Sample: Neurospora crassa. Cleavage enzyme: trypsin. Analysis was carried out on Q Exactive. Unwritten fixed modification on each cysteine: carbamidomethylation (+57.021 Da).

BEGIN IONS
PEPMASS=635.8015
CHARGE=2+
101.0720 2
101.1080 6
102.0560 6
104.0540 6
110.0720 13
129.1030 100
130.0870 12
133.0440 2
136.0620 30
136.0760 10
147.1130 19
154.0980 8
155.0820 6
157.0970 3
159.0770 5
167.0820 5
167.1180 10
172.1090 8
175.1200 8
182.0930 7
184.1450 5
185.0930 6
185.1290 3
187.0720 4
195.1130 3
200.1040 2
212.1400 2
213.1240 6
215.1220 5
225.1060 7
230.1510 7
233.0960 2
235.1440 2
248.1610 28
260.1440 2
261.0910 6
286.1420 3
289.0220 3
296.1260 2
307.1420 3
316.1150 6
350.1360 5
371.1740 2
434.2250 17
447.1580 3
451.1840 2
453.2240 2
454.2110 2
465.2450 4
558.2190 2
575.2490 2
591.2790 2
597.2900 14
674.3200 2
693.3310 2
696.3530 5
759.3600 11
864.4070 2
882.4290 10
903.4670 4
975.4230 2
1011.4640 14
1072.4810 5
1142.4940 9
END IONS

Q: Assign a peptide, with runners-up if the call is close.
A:
* KMEGEVYGETK (confidence 0.99)

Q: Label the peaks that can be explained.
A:
a1	101.11
E immonium	102.06
M immonium	104.05
y1-H2O	129.10
y1-NH3	130.09
Y immonium	136.08
y1	147.11
y2-H2O	230.15
y2	248.16
b2	260.14
int. GEV	286.14
int. EGE	316.12
int. YGE	350.14
b3-H2O	371.17
y4	434.23
int. MEGE	447.16
int. YGET	451.18
b5-NH3	558.22
b5	575.25
y5	597.29
b6	674.32
y6	696.35
y8-H2O	864.41
y8	882.43
y9	1011.46
y10	1142.49

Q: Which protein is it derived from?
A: Elongation of fatty acids protein (NCU08976, Q7S2Z3), residues 411 to 421.

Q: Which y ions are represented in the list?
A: y1, y2, y4, y5, y6, y8, y9 and y10.